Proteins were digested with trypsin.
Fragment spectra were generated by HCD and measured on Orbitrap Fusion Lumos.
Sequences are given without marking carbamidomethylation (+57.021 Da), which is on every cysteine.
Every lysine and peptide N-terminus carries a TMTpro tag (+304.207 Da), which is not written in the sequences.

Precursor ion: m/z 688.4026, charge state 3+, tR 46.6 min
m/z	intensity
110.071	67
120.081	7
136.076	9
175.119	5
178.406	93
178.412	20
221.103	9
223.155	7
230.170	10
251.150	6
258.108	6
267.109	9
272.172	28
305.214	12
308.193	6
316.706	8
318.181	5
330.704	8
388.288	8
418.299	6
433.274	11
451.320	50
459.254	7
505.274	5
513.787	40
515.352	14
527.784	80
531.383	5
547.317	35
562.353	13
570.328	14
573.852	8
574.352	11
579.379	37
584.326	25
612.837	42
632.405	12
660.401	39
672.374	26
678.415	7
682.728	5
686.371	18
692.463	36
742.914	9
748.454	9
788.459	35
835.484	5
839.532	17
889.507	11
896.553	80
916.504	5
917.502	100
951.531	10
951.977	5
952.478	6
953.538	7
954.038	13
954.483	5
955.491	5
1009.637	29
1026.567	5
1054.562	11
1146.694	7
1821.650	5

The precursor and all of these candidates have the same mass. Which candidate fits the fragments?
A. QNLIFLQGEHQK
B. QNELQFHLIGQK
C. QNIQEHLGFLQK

Answer: C
Matched b and y ions by option: 6 for A, 8 for B and 19 for C.

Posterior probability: 99%
Peak annotations:
- 110.071: imm(H)
- 120.081: imm(F)
- 223.155: int(HL-CO)
- 251.150: int(HL)
- 258.108: int(QE)
- 267.109: int(EH)
- 305.214: intact tag
- 318.181: int(LGF)
- 433.274: b1
- 451.320: y1
- 527.784: b6++
- 547.317: b2
- 562.353: y2-NH3
- 573.852: y7++
- 574.352: y7++ isotope
- 579.379: y2
- 584.326: b7++
- 612.837: b8++
- 632.405: a3
- 660.401: b3
- 682.728: p-NH3+++
- 686.371: b9++
- 692.463: y3
- 742.914: b10++
- 788.459: b4
- 839.532: y4
- 889.507: a5
- 896.553: y5
- 917.502: b5
- 1009.637: y6
- 1026.567: a6
- 1054.562: b6
- 1146.694: y7